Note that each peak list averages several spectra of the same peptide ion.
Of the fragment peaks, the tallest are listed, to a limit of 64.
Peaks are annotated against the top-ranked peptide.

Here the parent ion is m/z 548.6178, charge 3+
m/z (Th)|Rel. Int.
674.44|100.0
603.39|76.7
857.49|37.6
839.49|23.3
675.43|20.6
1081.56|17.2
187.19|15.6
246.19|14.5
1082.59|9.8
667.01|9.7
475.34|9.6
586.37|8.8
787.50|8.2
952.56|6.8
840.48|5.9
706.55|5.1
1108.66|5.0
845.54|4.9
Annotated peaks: y(2) at 246.19; y(5) at 603.39; y(6) at 674.44; y(7) at 787.50; y(10) at 1108.66; y(12)²⁺ at 667.01; b(8) at 857.49; y(13)-H2O²⁺ at 706.55; b(8)-H2O at 839.49; b(9)-H2O at 952.56; a(2) at 187.19; y(6) M+1 at 675.43; b(8)-H2O M+1 at 840.48
Putative peptide: LTPHSYTGLAEDLAR
Posterior probability: 90%
Molecular formula: C72H114N20O24 | Theoretical neutral mass: 1642.8315 Da

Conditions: Derived from Zea mays. Fragmentation type: HCD. Low-resolution MS/MS; allow 0.5 m/z on fragment masses.